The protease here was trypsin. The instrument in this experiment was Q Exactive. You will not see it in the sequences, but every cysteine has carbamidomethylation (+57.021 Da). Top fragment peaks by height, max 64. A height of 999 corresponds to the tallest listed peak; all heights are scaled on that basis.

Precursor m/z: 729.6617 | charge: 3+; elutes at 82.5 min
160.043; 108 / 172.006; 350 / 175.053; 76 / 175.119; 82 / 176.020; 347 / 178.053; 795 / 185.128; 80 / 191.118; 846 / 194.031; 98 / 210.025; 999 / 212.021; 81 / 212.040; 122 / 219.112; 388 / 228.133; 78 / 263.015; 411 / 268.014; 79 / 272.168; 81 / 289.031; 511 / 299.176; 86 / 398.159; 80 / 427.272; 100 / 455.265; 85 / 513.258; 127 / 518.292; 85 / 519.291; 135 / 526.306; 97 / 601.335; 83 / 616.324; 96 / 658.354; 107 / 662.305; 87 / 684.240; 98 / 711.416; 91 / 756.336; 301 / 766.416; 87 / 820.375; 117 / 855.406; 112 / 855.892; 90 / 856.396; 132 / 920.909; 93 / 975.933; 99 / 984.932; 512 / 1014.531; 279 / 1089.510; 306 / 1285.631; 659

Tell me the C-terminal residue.
Arginine (R).

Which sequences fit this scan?
AFEEACGHPVSFVQDNHSR
Match confidence: very high

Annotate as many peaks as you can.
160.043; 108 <unassigned> / 172.006; 350 <unassigned> / 175.053; 76 <unassigned> / 175.119; 82 <y1> / 176.020; 347 <unassigned> / 178.053; 795 <unassigned> / 185.128; 80 <unassigned> / 191.118; 846 <a2> / 194.031; 98 <unassigned> / 210.025; 999 <unassigned> / 212.021; 81 <unassigned> / 212.040; 122 <unassigned> / 219.112; 388 <b2> / 228.133; 78 <unassigned> / 263.015; 411 <unassigned> / 268.014; 79 <unassigned> / 272.168; 81 <unassigned> / 289.031; 511 <unassigned> / 299.176; 86 <unassigned> / 398.159; 80 <unassigned> / 427.272; 100 <unassigned> / 455.265; 85 <unassigned> / 513.258; 127 <y4> / 518.292; 85 <unassigned> / 519.291; 135 <unassigned> / 526.306; 97 <unassigned> / 601.335; 83 <unassigned> / 616.324; 96 <unassigned> / 658.354; 107 <int. PVSFVQ> / 662.305; 87 <unassigned> / 684.240; 98 <unassigned> / 711.416; 91 <unassigned> / 756.336; 301 <y6> / 766.416; 87 <unassigned> / 820.375; 117 <y14(2+)> / 855.406; 112 <y7> / 855.892; 90 <y15(2+)> / 856.396; 132 <y15(2+)+i> / 920.909; 93 <unassigned> / 975.933; 99 <y17-18(2+)> / 984.932; 512 <y17(2+)> / 1014.531; 279 <unassigned> / 1089.510; 306 <y9> / 1285.631; 659 <y11>

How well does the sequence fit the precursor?
Error in ppm: +1.5 (calculated m/z 729.6606).

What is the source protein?
dTDP-4-dehydrorhamnose 3,5-epimerase (rmlC, Q9HU21), residues 34 to 52.

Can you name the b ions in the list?
b2.